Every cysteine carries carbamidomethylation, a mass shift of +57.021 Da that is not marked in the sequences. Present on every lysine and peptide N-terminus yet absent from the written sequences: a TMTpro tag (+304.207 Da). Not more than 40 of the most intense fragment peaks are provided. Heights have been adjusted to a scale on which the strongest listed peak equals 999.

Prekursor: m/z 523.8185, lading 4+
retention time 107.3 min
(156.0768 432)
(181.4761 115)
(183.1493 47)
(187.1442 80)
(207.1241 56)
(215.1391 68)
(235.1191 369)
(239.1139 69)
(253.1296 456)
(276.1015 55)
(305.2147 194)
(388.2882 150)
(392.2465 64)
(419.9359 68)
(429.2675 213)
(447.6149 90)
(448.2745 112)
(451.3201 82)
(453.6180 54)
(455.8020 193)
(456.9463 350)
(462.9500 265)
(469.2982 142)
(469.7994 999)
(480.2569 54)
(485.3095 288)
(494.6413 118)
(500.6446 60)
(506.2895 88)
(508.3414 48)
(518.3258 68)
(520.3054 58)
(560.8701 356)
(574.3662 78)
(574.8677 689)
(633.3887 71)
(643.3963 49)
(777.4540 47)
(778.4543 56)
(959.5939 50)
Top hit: SNKPIHTIILNPH
Probability: 99%
Elemental formula: C83[13C]14H160N22[15N]4O24
Monoisotopic mass: 2091.2450 Da
Mass error: -0.0 ppm
Matched intensity: 62%
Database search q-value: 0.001
Matched peaks:
| m/z | ion |
|---|---|
| 156.0768 | y1 |
| 187.1442 | internal TI-CO |
| 215.1391 | internal TI |
| 235.1191 | y2-H2O |
| 239.1139 | internal HT |
| 253.1296 | y2 |
| 305.2147 | intact tag |
| 392.2465 | b1 |
| 429.2675 | b6+++ |
| 462.9500 | b7+++ |
| 469.7994 | b3++ |
| 480.2569 | y4 |
| 500.6446 | b8+++ |
| 506.2895 | b2 |
| 518.3258 | b4++ |
| 520.3054 | y9-H2O++ |
| 574.8677 | b5++ |
| 643.3963 | b6++ |

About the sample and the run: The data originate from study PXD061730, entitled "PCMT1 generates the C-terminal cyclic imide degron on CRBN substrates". Species in the dataset: Homo sapiens and Mus musculus. Experimental condition: run type: fraction series; material: hippocampus; tmt channels: wild type and Crbn knockout mice (4 each); fraction: 10. Enzyme used for proteolysis: trypsin. Run on Orbitrap Eclipse, fragmented with HCD.